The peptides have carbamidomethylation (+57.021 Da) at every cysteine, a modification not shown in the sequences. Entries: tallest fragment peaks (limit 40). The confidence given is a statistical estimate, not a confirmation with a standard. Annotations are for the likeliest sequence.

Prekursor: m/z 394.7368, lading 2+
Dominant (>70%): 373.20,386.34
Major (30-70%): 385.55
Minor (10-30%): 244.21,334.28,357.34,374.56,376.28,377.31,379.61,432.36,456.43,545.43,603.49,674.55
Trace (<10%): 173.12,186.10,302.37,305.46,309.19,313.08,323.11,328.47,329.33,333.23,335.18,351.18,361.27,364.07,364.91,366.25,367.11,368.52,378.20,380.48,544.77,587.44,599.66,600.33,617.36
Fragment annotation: 244.21 = y2, 357.34 = y3, 456.43 = y4, 603.49 = y5, 302.37 = y5++, 674.55 = y6, 186.10 = b2, 333.23 = b3, 432.36 = b4, 545.43 = b5, 385.55 = precursor-H2O++
Top hit: (+43.01)-AAFVLPK, medium

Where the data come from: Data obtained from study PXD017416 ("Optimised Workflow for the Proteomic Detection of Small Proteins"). Species sampled: Bacillus subtilis subsp. subtilis str. 168. Recorded for this sample: strain: 168 trp+; material: cells; extract: Lys-C digest; method: LTQ Orbitrap Elite, CID. The peptide ions were fragmented by CID. Fragment masses are of low resolution, good to about 0.5 m/z.